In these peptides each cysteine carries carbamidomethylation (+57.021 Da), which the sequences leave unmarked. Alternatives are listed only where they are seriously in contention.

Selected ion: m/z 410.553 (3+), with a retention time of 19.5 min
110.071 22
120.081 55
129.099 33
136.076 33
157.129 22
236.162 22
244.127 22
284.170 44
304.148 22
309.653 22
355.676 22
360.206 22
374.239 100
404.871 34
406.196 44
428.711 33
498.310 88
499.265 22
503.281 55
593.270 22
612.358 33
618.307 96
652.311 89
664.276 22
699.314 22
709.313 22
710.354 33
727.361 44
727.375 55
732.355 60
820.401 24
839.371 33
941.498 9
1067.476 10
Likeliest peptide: LRDLNDEINK (90%)
PTMs: none; Chemical formula: C51H88N16O19; Bond coverage: 4 of 9; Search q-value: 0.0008; Residues whose order the peaks leave open: L1-L4, I8-K10
Peak assignments:
| m/z | ion |
|---|---|
| 374.239 | y3 |
| 618.307 | y5 |
| 498.310 | b4 |
| 732.355 | y6 |
| 503.281 | y4 |
| 727.375 | b6 |
| 404.871 | prec-NH3+++ |
| 428.711 | b7++ |
| 710.354 | b6-NH3 |
| 244.127 | y2-NH3 |
| 309.653 | y5++ |
| 355.676 | b6-NH3++ |
| 499.265 | internal-RDLN |

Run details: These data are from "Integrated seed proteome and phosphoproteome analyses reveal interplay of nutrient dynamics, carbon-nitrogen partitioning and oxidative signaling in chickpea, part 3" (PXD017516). Sample origin: Cicer arietinum. Phosphoproteome study of chickpea seeds across three sequential developmental phases (nutrient synthesis, accumulation and utilization), spanning the photoheterotrophic developing seed to mature and germinating seeds. TiO2-enriched phosphopeptides from each phase were analysed in triplicate. Phenol extraction with methanolic ammonium acetate precipitation, TFE-based in-solution trypsin digestion, TiO2 phosphopeptide enrichment; LC-MS/MS on TripleTOF 6600. The sample was digested using trypsin. MS used: TripleTOF 6600.